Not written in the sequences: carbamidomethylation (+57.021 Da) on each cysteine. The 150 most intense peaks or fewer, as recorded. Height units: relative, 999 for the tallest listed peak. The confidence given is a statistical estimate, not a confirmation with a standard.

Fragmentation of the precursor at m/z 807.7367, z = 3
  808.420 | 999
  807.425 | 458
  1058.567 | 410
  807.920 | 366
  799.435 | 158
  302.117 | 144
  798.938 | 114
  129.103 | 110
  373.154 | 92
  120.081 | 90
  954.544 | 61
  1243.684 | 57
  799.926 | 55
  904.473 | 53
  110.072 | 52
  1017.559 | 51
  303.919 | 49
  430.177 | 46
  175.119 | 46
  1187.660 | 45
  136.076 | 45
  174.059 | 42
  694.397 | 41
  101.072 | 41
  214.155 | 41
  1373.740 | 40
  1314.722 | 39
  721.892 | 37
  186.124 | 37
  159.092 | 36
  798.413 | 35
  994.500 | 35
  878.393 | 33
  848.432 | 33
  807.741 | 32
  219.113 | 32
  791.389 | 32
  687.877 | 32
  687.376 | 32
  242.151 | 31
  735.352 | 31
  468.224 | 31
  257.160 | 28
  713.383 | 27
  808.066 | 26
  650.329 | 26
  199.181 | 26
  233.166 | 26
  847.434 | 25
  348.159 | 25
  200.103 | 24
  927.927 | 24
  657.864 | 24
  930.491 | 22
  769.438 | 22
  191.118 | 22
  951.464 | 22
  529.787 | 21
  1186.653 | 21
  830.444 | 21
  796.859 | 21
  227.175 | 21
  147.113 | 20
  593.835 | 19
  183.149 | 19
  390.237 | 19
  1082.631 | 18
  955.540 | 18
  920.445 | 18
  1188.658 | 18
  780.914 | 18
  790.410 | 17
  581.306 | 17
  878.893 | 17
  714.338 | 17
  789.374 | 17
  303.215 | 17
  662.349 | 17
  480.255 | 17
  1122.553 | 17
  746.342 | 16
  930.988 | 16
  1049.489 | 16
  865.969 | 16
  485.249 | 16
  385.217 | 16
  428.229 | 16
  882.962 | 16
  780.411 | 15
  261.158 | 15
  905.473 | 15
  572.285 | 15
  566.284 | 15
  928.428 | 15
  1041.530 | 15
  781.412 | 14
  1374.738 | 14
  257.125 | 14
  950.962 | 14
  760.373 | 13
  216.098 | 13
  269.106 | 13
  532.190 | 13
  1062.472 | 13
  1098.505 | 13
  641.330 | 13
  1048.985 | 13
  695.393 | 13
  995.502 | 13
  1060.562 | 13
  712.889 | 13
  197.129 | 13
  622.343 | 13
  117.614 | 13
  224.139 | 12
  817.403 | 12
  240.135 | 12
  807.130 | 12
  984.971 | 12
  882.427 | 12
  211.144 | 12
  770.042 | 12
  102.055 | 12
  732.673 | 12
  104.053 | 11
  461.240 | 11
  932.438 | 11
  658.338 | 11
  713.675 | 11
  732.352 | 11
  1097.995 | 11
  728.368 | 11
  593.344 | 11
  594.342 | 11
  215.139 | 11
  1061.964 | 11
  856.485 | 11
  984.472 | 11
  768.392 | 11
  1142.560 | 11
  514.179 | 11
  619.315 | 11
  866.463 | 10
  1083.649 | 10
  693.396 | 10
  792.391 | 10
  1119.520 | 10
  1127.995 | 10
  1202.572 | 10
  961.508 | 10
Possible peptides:
  LLYMHMLGYPAHFGQLECLK (prob. 99%)
Elemental formula: C112H169N27O27S3; Precursor error: +1.6 ppm; Backbone bonds with an ion: 14 of 19; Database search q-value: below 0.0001; Protein: AP-1 complex subunit gamma-1 (Ap1g1, P22892); Residues: 53-72; Taxon: Mus musculus; Precursor neutral mass: 2420.188 Da
Identified fragments:
101.07  Imm-Q
102.06  Imm-E
104.05  Imm-M
110.07  Imm-H
120.08  Imm-F
129.10  y1-18
136.08  Imm-Y
147.11  y1
199.18  a2
227.18  b2
390.24  b3
566.28  y9(2+)
641.33  y11-18(2+)
650.33  y11(2+)
658.34  b5
662.35  y5
760.37  y13(2+)
770.04  y19(3+)
789.37  b6
790.41  y6
847.43  y7
882.43  y15(2+)
950.96  y16(2+)
951.46  y16(2+)+i
994.50  y8
995.50  y8+i
1122.55  b9
Likely also present: QLWGLLIEETEKR/2 at m/z 807.95, with y1 175.12, b2 242.15, y2 303.22, b3 428.23, b4 485.25, y6 791.39, y7 904.47, y8 1017.56, y10 1187.66, y11 1373.74

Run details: Organism of origin: Mus musculus. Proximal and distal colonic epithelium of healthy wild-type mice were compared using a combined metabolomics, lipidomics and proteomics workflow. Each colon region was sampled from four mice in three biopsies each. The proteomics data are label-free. Sample details: genotype: wild type; health: healthy. Digestion protease: trypsin. Spectra from Q Exactive HF-X, fragmentation method HCD.